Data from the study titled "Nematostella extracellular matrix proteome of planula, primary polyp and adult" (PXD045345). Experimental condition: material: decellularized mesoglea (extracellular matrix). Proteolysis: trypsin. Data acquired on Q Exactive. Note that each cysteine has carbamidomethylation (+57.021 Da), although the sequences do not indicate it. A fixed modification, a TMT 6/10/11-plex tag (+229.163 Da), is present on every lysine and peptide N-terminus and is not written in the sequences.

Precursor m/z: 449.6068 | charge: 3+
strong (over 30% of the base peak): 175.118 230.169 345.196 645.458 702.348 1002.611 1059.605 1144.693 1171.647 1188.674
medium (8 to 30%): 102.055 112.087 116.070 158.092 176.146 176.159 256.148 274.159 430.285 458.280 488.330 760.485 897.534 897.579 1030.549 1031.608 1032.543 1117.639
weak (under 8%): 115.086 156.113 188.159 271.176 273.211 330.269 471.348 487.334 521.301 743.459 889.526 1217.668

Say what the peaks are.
[(175.118, "y1"), (645.458, "y3"), (760.485, "y4"), (889.526, "y5"), (1002.611, "y6"), (345.196, "b1"), (458.280, "b2"), (702.348, "b4"), (1059.605, "b5"), (158.092, "y1-NH3"), (271.176, "y2-NH3"), (743.459, "y4-NH3"), (521.301, "b5-H2O²⁺"), (430.285, "a2"), (1031.608, "a5"), (471.348, "int. KL"), (102.055, "immonium E"), (112.087, "immonium R-NH3"), (230.169, "tag ion")]

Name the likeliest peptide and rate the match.
1. DIEDKLR: 0.99

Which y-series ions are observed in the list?
y1, y3, y4, y5 and y6.